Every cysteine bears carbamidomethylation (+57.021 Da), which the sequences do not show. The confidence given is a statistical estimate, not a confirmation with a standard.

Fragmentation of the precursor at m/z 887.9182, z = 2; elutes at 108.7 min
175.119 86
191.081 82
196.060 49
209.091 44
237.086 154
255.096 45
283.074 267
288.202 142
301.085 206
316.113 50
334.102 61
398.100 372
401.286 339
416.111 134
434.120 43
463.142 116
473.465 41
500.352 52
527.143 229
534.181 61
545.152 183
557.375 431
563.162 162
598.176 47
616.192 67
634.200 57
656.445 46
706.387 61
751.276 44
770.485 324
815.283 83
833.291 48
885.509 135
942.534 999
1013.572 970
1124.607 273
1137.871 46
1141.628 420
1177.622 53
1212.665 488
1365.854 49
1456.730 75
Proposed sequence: [Acetyl]-EM[Oxidation]DEAQAGDNVGVLLR
Confidence: tentative, 55%
Peak assignments: 175.119 is y1 | 255.096 is b2-64 | 288.202 is y2 | 301.085 is b2-18 | 316.113 is int(DEA) | 401.286 is y3 | 416.111 is b3-18 | 434.120 is b3 | 500.352 is y4 | 545.152 is b4-18 | 557.375 is y5 | 563.162 is b4 | 616.192 is b5-18 | 634.200 is b5 | 656.445 is y6 | 770.485 is y7 | 815.283 is b7-18 | 833.291 is b7 | 885.509 is y8 | 942.534 is y9 | 1013.572 is y10 | 1124.607 is y11-17 | 1141.628 is y11 | 1212.665 is y12 | 1456.730 is y14

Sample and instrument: Material from Nautilia sp. PV-1 was analysed. The study examines how hydrostatic pressure affects protein expression in a piezophilic, thermophilic, chemolithoautotrophic deep-sea vent bacterium. Cells were grown in a high-pressure continuous culture at high pressure (20 MPa) and low pressure, and in low-pressure batch culture, and compared by label-free spectral-counting proteomics with two biological and two technical replicates. The sample: strain: PV-1; material: cells; genome: NZ_CP026530. The peptides result from digestion with trypsin. Analysis was carried out on Q Exactive HF.